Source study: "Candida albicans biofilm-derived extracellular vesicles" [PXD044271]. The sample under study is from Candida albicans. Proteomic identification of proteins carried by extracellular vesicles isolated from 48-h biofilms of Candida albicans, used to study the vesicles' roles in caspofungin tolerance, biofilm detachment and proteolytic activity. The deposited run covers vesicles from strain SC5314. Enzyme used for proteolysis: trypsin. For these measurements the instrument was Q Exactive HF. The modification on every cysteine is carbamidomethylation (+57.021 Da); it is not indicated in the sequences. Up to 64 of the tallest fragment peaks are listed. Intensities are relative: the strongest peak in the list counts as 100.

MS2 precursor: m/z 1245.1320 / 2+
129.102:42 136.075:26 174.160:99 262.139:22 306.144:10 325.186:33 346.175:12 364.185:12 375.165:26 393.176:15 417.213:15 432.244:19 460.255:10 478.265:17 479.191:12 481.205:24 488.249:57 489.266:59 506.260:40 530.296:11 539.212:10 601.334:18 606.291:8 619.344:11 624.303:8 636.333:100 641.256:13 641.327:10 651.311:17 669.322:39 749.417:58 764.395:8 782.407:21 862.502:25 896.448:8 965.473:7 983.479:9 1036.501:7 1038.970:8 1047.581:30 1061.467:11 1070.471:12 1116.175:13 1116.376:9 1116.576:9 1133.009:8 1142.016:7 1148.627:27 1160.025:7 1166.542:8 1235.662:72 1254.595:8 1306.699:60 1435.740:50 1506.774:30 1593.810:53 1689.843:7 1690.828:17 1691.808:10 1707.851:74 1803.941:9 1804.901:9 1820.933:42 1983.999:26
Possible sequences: {"AAYSLYLNSAEASTGQIIFGGIDK": "99%"}
Modified residues: none; Theoretical neutral mass: 2488.2486 Da; Error: +0.4 ppm; Intensity explained: 75%; Neutral mass: 2488.249 Da
Ion assignments: 129.102 = y1-H2O, 136.075 = imm Y, 262.139 = y2, 306.144 = b3, 346.175 = internal YSL-H2O, 364.185 = internal YSL, 375.165 = b4-H2O, 393.176 = b4, 432.244 = y4, 478.265 = a5, 488.249 = b5-H2O, 489.266 = y5, 506.260 = b5, 636.333 = y6, 641.327 = a6, 651.311 = b6-H2O, 669.322 = b6, 749.417 = y7, 764.395 = b7-H2O, 782.407 = b7, 862.502 = y8, 896.448 = b8, 965.473 = b9-H2O, 983.479 = b9, 1036.501 = b10-H2O, 1047.581 = y10, 1148.627 = y11, 1166.542 = b11-NH3, 1235.662 = y12, 1254.595 = b12, 1306.699 = y13, 1435.740 = y14, 1506.774 = y15, 1593.810 = y16, 1689.843 = y17-H2O, 1690.828 = y17-NH3, 1707.851 = y17, 1820.933 = y18, 1983.999 = y19